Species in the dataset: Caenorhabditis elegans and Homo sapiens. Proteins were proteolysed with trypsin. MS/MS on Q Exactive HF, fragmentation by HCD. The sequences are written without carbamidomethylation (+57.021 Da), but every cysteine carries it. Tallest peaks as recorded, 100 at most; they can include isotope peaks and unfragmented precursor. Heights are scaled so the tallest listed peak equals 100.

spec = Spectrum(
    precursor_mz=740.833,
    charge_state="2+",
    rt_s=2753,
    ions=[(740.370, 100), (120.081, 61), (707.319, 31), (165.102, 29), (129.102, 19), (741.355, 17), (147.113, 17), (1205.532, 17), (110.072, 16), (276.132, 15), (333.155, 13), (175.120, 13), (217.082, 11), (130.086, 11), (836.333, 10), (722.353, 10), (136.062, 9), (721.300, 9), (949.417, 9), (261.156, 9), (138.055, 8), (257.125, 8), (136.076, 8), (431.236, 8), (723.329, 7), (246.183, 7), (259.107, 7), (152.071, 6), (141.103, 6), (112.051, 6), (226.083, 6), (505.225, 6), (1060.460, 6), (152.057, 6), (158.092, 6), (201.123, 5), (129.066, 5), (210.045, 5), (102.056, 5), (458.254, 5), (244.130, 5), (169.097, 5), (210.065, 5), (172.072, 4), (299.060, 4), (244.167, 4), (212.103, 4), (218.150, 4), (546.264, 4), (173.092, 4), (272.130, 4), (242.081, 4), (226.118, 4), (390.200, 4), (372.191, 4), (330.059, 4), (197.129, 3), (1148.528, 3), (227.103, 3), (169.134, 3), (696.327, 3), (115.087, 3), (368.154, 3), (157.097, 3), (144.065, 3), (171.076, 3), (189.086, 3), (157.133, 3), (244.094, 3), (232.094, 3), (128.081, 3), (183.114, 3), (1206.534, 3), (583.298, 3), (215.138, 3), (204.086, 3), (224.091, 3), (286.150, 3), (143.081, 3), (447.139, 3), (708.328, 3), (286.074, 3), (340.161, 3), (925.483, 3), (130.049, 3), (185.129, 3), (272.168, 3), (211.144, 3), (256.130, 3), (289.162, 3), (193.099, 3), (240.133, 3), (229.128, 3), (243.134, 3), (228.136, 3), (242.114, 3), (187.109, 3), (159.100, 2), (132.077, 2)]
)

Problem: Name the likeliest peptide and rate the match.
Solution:
* FQGAQLDSEDENK [0.99]

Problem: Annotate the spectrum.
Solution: imm(E) = 102.056, imm(F) = 120.081, y1-H2O = 129.102, y1-NH3 = 130.086, y1 = 147.113, y2-NH3 = 244.130, int QGA = 257.125, b2-NH3 = 259.107, y2 = 261.156, b2 = 276.132, b3 = 333.155, y3-H2O = 372.191, y3 = 390.200, int DSED = 447.139, y4 = 505.225, y6 = 721.300, y7 = 836.333, y8 = 949.417, y9-NH3 = 1060.460, y10 = 1148.528, y11 = 1205.532, y11 isotope = 1206.534

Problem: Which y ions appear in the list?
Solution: y1, y2, y3, y4, y6, y7, y8, y10 and y11.

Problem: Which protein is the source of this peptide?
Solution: NFX1-type zinc finger-containing protein 1 homolog (znfx-1, E9P860, Caenorhabditis elegans), residues 1257 to 1269.

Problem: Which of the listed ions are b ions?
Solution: b2 and b3.

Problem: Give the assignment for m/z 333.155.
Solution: What appears at m/z 333.155 is b3, namely the first 3 residues (FQG), charge 1+.